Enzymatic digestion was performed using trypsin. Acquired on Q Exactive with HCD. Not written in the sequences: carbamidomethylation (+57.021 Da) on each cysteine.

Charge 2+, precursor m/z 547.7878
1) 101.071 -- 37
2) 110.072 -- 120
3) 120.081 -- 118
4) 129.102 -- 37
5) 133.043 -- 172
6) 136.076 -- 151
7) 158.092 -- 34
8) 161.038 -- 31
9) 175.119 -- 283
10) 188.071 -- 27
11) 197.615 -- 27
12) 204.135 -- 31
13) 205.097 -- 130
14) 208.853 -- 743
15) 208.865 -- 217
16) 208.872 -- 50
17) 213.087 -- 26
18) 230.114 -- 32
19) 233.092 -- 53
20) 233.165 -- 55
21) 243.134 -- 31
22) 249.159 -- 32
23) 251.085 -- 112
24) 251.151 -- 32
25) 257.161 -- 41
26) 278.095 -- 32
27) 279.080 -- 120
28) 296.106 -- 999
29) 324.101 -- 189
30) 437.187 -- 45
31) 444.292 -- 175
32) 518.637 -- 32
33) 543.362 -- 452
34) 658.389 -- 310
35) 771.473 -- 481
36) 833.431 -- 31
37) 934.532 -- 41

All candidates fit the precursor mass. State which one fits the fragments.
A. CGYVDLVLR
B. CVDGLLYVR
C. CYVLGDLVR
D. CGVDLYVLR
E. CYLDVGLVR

Chosen: E (CYLDVGLVR).

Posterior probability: 0.99
Matched peaks:
175.12: y1
444.29: y4
543.36: y5
658.39: y6
771.47: y7
934.53: y8
324.10: b2
437.19: b3
158.09: y1-NH3
257.16: y2-NH3
133.04: a1
296.11: a2
136.08: imm. Y